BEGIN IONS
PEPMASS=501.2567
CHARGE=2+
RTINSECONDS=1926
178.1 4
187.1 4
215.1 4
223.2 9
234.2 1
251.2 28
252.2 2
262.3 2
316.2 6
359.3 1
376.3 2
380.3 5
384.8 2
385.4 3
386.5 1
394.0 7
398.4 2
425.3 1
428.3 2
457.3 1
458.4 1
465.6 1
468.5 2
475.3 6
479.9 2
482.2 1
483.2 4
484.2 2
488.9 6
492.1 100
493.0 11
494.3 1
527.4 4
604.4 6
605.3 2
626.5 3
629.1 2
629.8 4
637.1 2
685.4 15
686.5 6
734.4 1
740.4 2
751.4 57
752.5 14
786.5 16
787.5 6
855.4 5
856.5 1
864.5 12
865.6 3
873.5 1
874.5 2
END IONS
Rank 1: HLFEVNDK
Conf.: almost certain
Mods: none
Precursor error: +1.0 ppm
Annotated peaks: a2 at 223.2, b2 at 251.2, b3-H2O at 380.3, y4 at 475.3, precursor-H2O(2+) at 492.1, b4 at 527.4, y5 at 604.4, y5 M+1 at 605.3, b5 at 626.5, b6 at 740.4, y6 at 751.4, y6 M+1 at 752.5, b7 at 855.4, b7 M+1 at 856.5, y7 at 864.5, y7 M+1 at 865.6

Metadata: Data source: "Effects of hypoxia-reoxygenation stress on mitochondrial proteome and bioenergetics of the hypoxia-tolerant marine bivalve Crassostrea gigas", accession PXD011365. Source species: Magallana gigas. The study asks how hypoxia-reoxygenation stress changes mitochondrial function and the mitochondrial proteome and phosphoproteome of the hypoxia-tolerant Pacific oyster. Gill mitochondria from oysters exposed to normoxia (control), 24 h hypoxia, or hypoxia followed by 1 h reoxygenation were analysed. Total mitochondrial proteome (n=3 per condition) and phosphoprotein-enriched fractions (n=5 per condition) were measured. Sample details: material: gill mitochondria. Digestion was done with trypsin. Fragmented by CID. Fragment tolerance: 0.5 m/z.